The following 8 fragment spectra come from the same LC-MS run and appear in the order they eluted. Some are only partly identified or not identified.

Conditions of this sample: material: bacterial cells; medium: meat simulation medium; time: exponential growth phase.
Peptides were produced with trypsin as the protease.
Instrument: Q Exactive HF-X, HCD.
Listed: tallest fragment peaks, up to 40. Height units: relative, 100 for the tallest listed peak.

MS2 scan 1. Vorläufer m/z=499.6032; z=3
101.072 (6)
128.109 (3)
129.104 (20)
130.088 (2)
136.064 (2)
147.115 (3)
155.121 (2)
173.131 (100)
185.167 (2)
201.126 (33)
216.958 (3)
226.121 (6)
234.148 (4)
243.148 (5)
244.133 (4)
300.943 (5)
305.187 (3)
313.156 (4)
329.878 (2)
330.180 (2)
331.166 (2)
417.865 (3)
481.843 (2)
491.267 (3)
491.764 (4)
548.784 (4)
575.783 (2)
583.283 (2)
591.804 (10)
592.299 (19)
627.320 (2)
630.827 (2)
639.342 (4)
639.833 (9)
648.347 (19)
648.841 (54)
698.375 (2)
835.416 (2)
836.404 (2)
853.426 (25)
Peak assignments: a2 (173.131), y12^2 (648.841), b2 (201.126), y8 (853.426), y1-H2O (129.104), y11^2 (592.299), y12-H2O^2 (639.833), Imm-Q (101.072), y2 (234.148), y10^2 (548.784), N[Deamidated]K internal (244.133), SN[Deamidated]K-H2O internal (313.156), y3 (305.187), y9^2 (491.267), y1 (147.115), y13^2 (698.375), y8-H2O (835.416), y8-NH3 (836.404), y1-NH3 (130.088), SN[Deamidated]K internal (331.166)
First choice: TVLSN[Deamidated]KPEQGHASK [98%]
Error: +16.5 ppm
Explained intensity: 79%
Precursor neutral mass: 1495.788 Da
Order not fixed by the main ion series: P7-H11

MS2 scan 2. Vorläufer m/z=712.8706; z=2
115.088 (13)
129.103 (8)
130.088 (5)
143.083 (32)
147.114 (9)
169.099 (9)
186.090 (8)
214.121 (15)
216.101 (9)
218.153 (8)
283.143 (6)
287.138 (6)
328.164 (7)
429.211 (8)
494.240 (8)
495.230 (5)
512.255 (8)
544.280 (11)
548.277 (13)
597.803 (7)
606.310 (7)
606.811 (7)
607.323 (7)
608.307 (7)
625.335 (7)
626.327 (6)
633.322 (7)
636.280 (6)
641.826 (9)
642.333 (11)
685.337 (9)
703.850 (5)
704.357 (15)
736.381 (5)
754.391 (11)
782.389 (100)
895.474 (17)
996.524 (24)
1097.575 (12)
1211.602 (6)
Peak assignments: y8 (782.389), b2 (143.083), y10 (996.524), y9 (895.474), parent-NH3^2 (704.357), b3 (214.121), y6 (548.277), a2 (115.088), y11 (1097.575), y13^2+i (642.333), y1 (147.114), y13^2 (641.826), y7 (685.337), NT internal (216.101), b5 (429.211), y1-H2O (129.103), AN internal (186.090), b6-H2O (512.255), y2 (218.153), b4 (328.164), y12^2+i (606.811), y12-NH3^2 (597.803), b7-H2O (625.335), y12^2 (606.310), y13-NH3^2 (633.322), ANT internal (287.138), b7-NH3 (626.327), y12 (1211.602), y1-NH3 (130.088)
First choice: AAANTTLPHSS[Formyl]GAAK [45%]; or AAANTTLPHS[Formyl]SGAAK [45%]
Precursor neutral mass: 1423.727 Da

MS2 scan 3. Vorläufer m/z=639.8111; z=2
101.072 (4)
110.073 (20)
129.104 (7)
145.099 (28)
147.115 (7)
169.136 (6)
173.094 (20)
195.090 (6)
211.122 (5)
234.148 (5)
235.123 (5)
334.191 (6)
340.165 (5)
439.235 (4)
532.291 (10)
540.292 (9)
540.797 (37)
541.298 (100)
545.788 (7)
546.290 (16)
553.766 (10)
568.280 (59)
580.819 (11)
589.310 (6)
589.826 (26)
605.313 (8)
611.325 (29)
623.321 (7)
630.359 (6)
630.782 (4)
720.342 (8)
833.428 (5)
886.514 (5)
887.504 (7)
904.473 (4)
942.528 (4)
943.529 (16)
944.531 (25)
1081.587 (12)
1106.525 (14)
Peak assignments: a2 (145.099), Imm-H (110.073), b2 (173.094), y10 (1106.525), y10^2 (553.766), y5 (605.313), y6 (720.342), y1-H2O (129.104), y1 (147.115), y2 (234.148), y7 (833.428), y8 (904.473)
First choice: TASS[Formyl]AIDHAYSK [45%]; or TAS[Formyl]SAIDHAYSK [45%]
Organism: Leuconostoc gelidum
Precursor neutral mass: 1277.608 Da

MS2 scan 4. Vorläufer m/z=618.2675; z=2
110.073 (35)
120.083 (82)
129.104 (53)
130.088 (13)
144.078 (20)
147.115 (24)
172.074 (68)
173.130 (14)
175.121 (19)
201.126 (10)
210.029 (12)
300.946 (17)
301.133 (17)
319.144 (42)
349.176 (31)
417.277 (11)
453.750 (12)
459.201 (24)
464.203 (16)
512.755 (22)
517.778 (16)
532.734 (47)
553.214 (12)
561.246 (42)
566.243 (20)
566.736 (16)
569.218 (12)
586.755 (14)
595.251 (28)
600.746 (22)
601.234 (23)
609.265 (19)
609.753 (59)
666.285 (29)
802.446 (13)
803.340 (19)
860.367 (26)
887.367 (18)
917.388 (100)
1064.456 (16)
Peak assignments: y9 (917.388), Imm-F (120.083), b2 (172.074), parent-NH3^2 (609.753), y1-H2O (129.104), y10^2 (532.734), y11^2 (561.246), b3 (319.144), Imm-H (110.073), y3 (349.176), y6 (666.285), y5 (595.251), y8 (860.367), y1 (147.115), y9^2 (459.201), a2 (144.078), y7 (803.340), parent-H2O^2 (609.265), b9 (887.367), b3-H2O (301.133), y10 (1064.456), y4 (464.203), y1-NH3 (130.088)
First choice: NGFGGHAMDS[Formyl]SK [45%]; or NGFGGHAMDSS[Formyl]K [45%]
Organism: Leuconostoc gelidum
Precursor neutral mass: 1234.520 Da

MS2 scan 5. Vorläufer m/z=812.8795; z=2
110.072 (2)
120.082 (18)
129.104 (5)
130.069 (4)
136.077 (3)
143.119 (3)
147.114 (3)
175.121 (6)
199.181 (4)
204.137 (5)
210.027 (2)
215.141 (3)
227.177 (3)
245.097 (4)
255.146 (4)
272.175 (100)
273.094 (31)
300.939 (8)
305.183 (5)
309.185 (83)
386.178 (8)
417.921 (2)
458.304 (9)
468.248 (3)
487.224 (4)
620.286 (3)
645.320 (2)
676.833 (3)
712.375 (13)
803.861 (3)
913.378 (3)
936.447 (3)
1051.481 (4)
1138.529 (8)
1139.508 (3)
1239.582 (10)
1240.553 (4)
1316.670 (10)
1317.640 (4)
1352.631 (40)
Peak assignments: y12 (1352.631), b2 (273.094), Imm-F (120.082), y6 (712.375), y11 (1239.582), y10 (1138.529), b3 (386.178), y1-H2O (129.104), y2 (204.137), y3 (305.183), a1 (130.069), b4 (487.224), a2 (245.097), y9 (1051.481), y4 (468.248), parent-H2O^2 (803.861), y8 (936.447), Imm-Y (136.077), b10-H2O (1139.508), y11^2 (620.286), y1 (147.114), IT internal (215.141), y12^2 (676.833), b8 (913.378), Imm-H (110.072)
First choice: [Delta:H(2)C(2)]-MDITSDSHPFYTGK [85%]; or another sequence or form [15%]
Error: +12.6 ppm
Explained intensity: 44%
Precursor neutral mass: 1623.744 Da
Order not fixed by the main ion series: M1-D2, S7-H8, P9-F10

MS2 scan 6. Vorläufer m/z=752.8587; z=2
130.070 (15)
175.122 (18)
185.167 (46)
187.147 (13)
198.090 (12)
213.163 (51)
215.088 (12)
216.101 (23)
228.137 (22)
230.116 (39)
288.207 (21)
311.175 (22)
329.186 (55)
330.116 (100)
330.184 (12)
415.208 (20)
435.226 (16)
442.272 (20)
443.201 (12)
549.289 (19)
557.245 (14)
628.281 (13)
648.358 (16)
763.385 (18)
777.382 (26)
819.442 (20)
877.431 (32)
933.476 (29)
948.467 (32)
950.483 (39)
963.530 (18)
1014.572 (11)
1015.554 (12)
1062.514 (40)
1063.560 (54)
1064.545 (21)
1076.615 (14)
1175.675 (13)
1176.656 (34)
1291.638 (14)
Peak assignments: b3 (330.116), y10 (1062.514), y8 (877.431), y9 (948.467), a4 (415.208), y5 (549.289), y1 (175.122), y7 (763.385), y6 (648.358), a1 (130.070), b5 (557.245), b6 (628.281), b4 (443.201), b2 (215.088)
First choice: [Delta:H(2)C(2)]-MGDLNANDVTAAMR [90%]
Error: +14.5 ppm
Explained intensity: 35%
Organism: Leuconostoc gelidum
Precursor neutral mass: 1503.703 Da
Order not fixed by the main ion series: M1-G2, T10-M13

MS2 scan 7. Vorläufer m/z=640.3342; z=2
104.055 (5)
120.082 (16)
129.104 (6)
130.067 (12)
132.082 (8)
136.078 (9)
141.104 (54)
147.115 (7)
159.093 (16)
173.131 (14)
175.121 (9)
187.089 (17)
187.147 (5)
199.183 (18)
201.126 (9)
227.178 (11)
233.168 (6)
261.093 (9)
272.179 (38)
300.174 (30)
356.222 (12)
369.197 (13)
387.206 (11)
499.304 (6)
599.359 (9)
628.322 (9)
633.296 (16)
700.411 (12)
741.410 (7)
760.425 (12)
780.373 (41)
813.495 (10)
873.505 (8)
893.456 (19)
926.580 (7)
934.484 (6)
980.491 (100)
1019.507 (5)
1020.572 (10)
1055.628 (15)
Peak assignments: y8 (980.491), y6 (780.373), a2 (272.179), b2 (300.174), y7 (893.456), y5 (633.296), Imm-F (120.082), Imm-W (159.093), SL-CO internal (173.131), b3-H2O (369.197), b3 (387.206), y1 (175.121), SL internal (201.126)
First choice: LWSLFNT[Formyl]TNR [45%]; or LWSLFNTT[Formyl]NR [45%]
Precursor neutral mass: 1278.654 Da

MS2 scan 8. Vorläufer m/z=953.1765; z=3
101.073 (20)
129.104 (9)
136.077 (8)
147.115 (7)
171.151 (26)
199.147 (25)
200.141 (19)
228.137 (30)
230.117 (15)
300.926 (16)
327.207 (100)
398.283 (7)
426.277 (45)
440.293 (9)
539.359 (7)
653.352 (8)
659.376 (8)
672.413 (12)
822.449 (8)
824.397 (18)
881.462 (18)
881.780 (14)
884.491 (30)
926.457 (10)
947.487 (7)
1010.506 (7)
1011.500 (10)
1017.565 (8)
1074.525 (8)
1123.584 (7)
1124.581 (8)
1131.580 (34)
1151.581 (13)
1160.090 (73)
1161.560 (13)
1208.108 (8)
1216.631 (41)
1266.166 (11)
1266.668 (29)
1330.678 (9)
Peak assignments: b3 (327.207), y22^2 (1160.090), b4 (426.277), y23^2 (1216.631), y21^2 (1131.580), VQ internal (228.137), y8 (884.491), y24^2+i (1266.668), a2 (171.151), b2 (199.147), Imm-Q (101.073), VQ-CO internal (200.141), y22-NH3^2 (1151.581), y6 (672.413), y24^2 (1266.166), y17^2 (926.457), y1-H2O (129.104), VQVI internal (440.293), y23-NH3^2 (1208.108), y20-NH3^2 (1074.525), y1 (147.115), b5 (539.359), parent-NH3^3 (947.487), a4 (398.283)
First choice: VVQVIGPVVDVAFEAGQQVPDINNALK with a calcium ion in place of two protons (+37.947 Da) (unlocalised) [40%]; or another sequence or form [60%]
Precursor neutral mass: 2856.508 Da